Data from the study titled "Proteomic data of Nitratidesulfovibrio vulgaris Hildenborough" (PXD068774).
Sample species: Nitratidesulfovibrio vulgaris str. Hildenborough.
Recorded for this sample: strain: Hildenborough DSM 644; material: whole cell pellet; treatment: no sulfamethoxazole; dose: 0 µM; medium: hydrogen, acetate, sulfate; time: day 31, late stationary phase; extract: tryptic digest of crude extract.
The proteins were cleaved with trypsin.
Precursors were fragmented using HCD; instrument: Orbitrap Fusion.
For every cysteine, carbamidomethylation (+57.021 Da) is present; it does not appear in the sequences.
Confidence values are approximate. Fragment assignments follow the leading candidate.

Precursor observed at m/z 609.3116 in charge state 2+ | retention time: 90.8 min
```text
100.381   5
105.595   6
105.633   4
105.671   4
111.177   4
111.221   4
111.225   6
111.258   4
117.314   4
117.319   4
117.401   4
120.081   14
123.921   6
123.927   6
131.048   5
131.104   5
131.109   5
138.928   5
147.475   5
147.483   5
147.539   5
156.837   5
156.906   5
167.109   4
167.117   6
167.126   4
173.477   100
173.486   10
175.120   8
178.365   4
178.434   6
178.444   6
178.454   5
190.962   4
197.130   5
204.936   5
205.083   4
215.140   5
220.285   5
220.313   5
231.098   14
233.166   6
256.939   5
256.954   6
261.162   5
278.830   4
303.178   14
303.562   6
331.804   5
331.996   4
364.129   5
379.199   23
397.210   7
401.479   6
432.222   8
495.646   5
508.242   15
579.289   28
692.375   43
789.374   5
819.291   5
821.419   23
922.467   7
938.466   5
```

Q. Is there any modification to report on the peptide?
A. Yes. Modification list: cyclisation to pyroglutamate on the N-terminus.

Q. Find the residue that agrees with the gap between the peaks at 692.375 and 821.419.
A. The residue mass of glutamate (E) is 129.043, which matches the gap of 129.044.

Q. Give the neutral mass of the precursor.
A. 1216.609 Da, which is the difference m/z − 1.00728 multiplied by 2.

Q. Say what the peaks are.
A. y5+ (692.375), y4+ (579.289), b4-H2O+ (379.199), y6+ (821.419), b5-H2O+ (508.242), y2+ (303.178), immonium F (120.081), y3+ (432.222), y1+ (175.120), y7+ (922.467), b4+ (397.210)

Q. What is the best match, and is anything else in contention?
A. [Gln->pyro-Glu]-QALTELFEQR (near certain)

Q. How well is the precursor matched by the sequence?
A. Computed m/z 609.3117, giving -0.1 ppm error.

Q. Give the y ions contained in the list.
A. y1, y2, y3, y4, y5, y6 and y7.

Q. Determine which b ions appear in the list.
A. b4.

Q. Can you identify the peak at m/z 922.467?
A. The signal at m/z 922.467 is annotated y7+: the last 7 residues (TELFEQR), charge 1+.